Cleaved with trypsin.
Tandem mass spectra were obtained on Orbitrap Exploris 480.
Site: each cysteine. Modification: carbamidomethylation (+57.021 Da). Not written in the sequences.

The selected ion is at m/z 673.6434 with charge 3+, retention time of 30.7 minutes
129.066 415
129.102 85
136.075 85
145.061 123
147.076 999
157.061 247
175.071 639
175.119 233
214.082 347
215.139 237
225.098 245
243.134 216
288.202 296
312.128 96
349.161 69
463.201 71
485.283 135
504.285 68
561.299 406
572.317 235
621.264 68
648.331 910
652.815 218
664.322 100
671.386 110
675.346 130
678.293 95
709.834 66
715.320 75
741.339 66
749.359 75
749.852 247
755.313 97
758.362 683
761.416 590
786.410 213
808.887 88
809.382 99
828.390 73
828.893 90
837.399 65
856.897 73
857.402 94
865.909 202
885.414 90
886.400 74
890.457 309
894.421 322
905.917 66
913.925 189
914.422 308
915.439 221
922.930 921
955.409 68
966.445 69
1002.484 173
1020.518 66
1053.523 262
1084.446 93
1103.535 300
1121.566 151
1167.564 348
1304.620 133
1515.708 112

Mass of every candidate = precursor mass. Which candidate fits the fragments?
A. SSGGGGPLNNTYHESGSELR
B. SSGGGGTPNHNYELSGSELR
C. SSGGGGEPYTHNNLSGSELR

B fits best. Number of matched b and y ions: 13 for A, 20 for B and 13 for C.

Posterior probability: 99%
Peak labels: imm(Y) = 136.075, int. SG = 145.061, a2+ = 147.076, b2-H2O+ = 157.061, b2+ = 175.071, y1+ = 175.119, b3-H2O+ = 214.082, int. EL-CO = 215.139, int. EL = 243.134, y2+ = 288.202, int. PNH = 349.161, int. PNHN = 463.201, y5+ = 561.299, y6+ = 648.331, y11++ = 652.815, y12++ = 709.834, y13-H2O++ = 749.359, y13-NH3++ = 749.852, int. PNHNYE = 755.313, y13++ = 758.362, y7+ = 761.416, y14++ = 808.887, y14++ iso1 = 809.382, y15-H2O++ = 828.390, y15-H2O++ iso1 = 828.893, y15++ = 837.399, y16-H2O++ = 856.897, y16-NH3++ = 857.402, y16++ = 865.909, y17-H2O++ = 885.414, y8+ = 890.457, y17++ = 894.421, y18-H2O++ = 913.925, y18-NH3++ = 914.422, y18++ = 922.930, y19++ = 966.445, y9+ = 1053.523, y10+ = 1167.564, y11+ = 1304.620, y13+ = 1515.708